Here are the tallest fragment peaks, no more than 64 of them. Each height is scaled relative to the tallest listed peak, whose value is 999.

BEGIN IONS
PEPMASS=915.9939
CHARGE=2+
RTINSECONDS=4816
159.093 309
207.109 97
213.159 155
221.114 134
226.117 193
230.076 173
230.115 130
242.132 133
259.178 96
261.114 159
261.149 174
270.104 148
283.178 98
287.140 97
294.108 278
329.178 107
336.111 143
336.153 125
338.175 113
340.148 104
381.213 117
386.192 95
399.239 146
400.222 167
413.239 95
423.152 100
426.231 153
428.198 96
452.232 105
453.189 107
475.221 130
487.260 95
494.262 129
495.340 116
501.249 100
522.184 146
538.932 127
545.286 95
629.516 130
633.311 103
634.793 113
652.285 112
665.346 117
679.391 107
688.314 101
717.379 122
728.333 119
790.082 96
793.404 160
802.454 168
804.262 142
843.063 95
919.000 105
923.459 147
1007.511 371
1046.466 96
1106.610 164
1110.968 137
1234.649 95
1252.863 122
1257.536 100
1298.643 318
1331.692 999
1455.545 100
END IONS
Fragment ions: 1331.69 y12 | 1007.51 y9 | 159.09 immonium W | 1106.61 y10 | 213.16 b2 | 426.23 internal TPQV | 399.24 b3 | 545.29 y10-NH3++ | 1234.65 y11
Rank 1: VLWTPQVLSNGVQFSR
How sure: 90%
Next best: none close
Mods: none; Formula: C84H131N23O23; Calculated mass: 1829.9788 Da; Precursor error: -3.0 ppm; Bond coverage: 6 of 15; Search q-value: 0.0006; Protein: Galactose mutarotase (Galm, Q66HG4); Position in protein: 116-131; Precursor neutral mass: 1829.973 Da; Residues the ladder does not order: V1-L2, L8-R16

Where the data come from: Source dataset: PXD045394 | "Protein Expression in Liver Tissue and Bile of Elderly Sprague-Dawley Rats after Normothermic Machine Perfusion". Organism: Rattus norvegicus. The peptides come from proteins digested with trypsin. MS/MS acquired on impact II.